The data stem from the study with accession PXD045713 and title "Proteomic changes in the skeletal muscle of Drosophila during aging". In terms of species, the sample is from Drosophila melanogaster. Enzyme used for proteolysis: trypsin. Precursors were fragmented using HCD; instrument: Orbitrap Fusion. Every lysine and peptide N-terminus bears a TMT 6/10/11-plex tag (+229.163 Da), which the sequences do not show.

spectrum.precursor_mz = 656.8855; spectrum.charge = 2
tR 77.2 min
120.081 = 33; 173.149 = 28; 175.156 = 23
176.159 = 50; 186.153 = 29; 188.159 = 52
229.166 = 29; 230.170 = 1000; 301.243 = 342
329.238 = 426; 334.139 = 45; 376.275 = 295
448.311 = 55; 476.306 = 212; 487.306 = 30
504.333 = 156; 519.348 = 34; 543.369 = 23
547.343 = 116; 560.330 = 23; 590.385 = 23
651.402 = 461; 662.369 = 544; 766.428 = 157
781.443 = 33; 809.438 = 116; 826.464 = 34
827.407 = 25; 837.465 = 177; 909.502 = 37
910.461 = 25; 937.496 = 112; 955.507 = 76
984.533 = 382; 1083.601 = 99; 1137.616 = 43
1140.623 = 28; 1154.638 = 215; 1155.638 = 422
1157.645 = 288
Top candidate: VFADFQK (prob. 99%)
PTMs: only the fixed ones
Formula: C57[13C]8H99N11[15N]2O15
Precursor error: -2.1 ppm
Bond coverage: 6 of 6
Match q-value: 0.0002
From protein: Glycerate kinase (Glyctk, Q9VQC4)
Organism: Drosophila melanogaster
Matched peaks:
- y1, 376.28
- y2, 504.33
- y3, 651.40
- y4, 766.43
- y5, 837.47
- y6, 984.53
- b1, 329.24
- b2, 476.31
- b3, 547.34
- b4, 662.37
- b5, 809.44
- b6, 937.50
- y2-NH3, 487.31
- a1, 301.24
- a2, 448.31
- a3, 519.35
- a5, 781.44
- a6, 909.50
- FAD internal, 334.14
- imm(F), 120.08
- whole tag, 230.17